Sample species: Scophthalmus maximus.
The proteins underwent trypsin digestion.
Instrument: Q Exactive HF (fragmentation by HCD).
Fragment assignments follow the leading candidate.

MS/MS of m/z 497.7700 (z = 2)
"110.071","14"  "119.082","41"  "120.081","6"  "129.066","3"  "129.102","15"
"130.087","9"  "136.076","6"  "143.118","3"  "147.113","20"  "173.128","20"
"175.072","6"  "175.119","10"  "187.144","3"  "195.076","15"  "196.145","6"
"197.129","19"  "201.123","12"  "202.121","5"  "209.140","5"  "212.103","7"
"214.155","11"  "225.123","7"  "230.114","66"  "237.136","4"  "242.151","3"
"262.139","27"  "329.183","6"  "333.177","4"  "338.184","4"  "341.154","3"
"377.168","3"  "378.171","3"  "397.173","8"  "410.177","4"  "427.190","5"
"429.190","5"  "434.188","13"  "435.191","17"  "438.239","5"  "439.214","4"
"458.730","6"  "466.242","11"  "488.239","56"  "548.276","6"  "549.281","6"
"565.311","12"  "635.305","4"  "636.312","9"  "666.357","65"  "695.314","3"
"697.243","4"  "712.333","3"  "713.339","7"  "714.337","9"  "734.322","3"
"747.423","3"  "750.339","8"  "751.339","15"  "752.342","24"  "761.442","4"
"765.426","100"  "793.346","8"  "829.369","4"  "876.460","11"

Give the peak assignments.
y1 at 175.119, y2 at 338.184, y3 at 466.242, y4 at 565.311, y5 at 666.357, y6 at 765.426, b2 at 230.114, b3 at 329.183, y6-H2O at 747.423, y7-NH3 at 876.460, y7-H2O++ at 438.239, b2-H2O at 212.103, a2 at 202.121, immonium Y at 136.076

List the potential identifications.
TQVTVQYR
Estimated probability: 99%
Runners-up: -

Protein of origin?
S-adenosylmethionine synthase (SMAX5B_016513, A0A2U9BV86), residues 662 to 669 (shared; other genes: 4).

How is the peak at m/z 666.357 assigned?
The peak at m/z 666.357 comes from y5, that is, the last 5 residues (TVQYR), charge 1+.

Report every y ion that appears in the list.
y1, y2, y3, y4, y5 and y6.